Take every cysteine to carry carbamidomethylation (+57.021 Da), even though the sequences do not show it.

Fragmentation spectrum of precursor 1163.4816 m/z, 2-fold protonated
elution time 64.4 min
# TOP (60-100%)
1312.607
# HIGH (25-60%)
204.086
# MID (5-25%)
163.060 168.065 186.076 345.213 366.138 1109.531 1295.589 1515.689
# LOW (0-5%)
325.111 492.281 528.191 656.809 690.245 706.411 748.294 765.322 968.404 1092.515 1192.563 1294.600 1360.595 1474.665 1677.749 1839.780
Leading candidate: CN(HexNAc2Hex5)ETLFPTK [probable, 90%]
Calculated monoisotopic mass: 2324.9452 Da; Error: +1.5 ppm; Explained intensity: 89%; Backbone bonds with an ion: 3 of 8; Neutral mass: 2324.949 Da; Residues whose order the peaks leave open: C1-E3, T4-L5, P7-K9
Annotation: 168.065 is oxonium HexNAc-2H2O, 186.076 is oxonium HexNAc-H2O, 204.086 is oxonium HexNAc, 345.213 is y3, 366.138 is oxonium HexHexNAc, 492.281 is y4, 528.191 is oxonium Hex2HexNAc, 656.809 is Y1(2+), 706.411 is y6, 748.294 is b6-17, 765.322 is b6, 1109.531 is Y0, 1312.607 is Y1, 1515.689 is Y2, 1677.749 is Y3, 1839.780 is Y4

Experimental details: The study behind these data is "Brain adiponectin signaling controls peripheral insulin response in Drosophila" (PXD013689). The sample was obtained from Drosophila melanogaster. Sample conditions: material: whole larvae lysate; extract: anti-Myc immunoprecipitation. The protease here was trypsin. For these measurements the instrument was Q Exactive.